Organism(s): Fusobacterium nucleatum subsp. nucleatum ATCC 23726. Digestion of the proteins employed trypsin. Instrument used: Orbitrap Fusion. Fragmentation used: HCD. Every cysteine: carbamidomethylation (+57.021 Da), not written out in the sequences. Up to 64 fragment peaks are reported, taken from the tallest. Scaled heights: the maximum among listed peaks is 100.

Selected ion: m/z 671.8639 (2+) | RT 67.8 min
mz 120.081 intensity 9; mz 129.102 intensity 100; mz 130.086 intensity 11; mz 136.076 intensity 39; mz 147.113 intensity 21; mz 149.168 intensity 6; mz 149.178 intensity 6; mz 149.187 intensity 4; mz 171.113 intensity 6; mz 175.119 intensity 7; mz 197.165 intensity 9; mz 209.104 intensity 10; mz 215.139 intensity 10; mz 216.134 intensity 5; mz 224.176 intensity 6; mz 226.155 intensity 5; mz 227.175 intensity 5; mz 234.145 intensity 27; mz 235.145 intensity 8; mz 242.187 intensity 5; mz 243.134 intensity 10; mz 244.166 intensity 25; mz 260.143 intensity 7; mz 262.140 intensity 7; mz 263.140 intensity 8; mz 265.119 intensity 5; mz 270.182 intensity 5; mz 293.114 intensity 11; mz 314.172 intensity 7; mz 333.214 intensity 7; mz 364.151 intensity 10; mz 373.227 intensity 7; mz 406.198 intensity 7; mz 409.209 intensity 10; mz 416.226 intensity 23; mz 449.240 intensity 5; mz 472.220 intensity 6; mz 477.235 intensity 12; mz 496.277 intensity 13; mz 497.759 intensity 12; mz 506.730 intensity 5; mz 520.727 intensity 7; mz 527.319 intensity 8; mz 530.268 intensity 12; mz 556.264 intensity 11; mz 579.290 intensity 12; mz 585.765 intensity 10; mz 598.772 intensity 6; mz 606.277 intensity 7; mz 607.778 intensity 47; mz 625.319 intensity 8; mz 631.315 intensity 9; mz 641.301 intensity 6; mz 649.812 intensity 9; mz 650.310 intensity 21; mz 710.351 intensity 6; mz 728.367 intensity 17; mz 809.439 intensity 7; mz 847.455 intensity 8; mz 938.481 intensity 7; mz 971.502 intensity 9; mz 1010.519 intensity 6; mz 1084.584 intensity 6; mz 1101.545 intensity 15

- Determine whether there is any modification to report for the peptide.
  None to report.

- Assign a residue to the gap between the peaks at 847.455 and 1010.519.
  The step is 163.064; tyrosine (Y) has residue mass 163.063 and matches it.

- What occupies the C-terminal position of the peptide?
  K = lysine.

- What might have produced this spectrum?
  - KLYEAIEYVSK - 99%

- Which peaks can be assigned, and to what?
  y(1)-H2O	129.102
imm(Y)	136.076
y(2)	234.145
y(1)	147.113
y(9)	1101.545
y(4)	496.277
internal-LYEA	477.235
y(1)-NH3	130.086
internal-YEA	364.151
b(7)	847.455
y(5)	625.319
internal-LYE	406.198
y(3)	333.214
y(7)	809.439
internal-EAI	314.172
y(8)	938.481
b(2)-H2O	224.176
b(8)	1010.519
y(2)-H2O	216.134
b(2)	242.187